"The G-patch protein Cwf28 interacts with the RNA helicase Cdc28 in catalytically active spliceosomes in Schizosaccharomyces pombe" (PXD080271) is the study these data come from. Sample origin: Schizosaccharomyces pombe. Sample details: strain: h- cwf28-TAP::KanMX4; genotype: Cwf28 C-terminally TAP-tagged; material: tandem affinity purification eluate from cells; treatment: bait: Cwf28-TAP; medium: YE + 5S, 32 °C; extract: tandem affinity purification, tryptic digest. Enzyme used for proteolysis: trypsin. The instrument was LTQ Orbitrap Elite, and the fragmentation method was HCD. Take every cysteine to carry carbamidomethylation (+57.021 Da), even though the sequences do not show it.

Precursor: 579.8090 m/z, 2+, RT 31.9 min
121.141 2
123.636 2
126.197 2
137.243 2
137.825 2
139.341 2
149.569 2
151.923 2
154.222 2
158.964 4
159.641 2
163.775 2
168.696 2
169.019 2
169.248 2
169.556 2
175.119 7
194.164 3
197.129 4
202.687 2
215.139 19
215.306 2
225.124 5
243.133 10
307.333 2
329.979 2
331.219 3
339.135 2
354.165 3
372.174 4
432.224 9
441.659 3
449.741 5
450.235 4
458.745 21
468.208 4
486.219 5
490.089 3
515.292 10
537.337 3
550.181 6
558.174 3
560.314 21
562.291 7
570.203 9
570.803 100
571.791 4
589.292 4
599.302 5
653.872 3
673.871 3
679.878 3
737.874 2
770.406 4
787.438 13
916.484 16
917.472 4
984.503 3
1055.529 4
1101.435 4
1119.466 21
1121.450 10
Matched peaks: 175.12 (y1+) | 432.22 (y3+) | 560.31 (y4+) | 787.44 (y6+) | 916.48 (y7+) | 458.75 (y7++) | 515.29 (y8++) | 243.13 (b2+) | 372.17 (b3+) | 486.22 (b4+) | 599.30 (b5+) | 984.50 (b8+) | 770.41 (y6-NH3+) | 449.74 (y7-H2O++) | 450.24 (y7-NH3++) | 225.12 (b2-H2O+) | 354.17 (b3-H2O+) | 468.21 (b4-H2O+) | 215.14 (a2+) | 570.80 (parent-H2O++)
Suggested sequence: ELENIKQER 99%
Modifications: none | Matched intensity: 64% | Source protein: Pre-mRNA-splicing factor cwf15 (cwf15, P78794) | Residues: 173-181 | Species: Schizosaccharomyces pombe | Residues the ladder does not order: Q7-E8